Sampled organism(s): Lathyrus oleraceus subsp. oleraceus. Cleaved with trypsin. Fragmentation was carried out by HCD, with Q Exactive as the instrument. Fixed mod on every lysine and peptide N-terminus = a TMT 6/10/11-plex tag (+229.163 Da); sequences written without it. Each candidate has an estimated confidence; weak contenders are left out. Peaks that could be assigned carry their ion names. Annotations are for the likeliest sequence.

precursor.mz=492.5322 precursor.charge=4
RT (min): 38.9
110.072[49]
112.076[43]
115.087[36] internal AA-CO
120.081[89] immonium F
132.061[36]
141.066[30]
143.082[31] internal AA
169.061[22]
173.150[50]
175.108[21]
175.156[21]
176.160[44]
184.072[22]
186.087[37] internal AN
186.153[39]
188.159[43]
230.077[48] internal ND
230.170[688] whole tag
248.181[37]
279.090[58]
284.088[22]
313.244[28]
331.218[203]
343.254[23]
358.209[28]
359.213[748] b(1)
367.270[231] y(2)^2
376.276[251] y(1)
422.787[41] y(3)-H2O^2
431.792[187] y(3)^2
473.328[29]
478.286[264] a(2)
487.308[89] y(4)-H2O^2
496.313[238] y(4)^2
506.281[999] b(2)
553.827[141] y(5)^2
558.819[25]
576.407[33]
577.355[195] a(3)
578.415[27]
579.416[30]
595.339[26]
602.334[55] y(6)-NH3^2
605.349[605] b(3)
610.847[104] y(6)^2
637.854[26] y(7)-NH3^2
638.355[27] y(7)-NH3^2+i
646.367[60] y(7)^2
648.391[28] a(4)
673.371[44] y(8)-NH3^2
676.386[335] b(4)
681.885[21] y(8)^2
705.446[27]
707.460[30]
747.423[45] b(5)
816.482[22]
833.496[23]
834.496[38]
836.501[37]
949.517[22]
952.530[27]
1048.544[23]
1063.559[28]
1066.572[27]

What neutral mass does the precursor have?
The calculation (m/z − 1.00728) × 4 returns 1966.100 Da.

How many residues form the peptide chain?
Number of residues: 11.

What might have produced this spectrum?
EFVAANDEEKK
Confidence: 99%
Other contenders: nothing close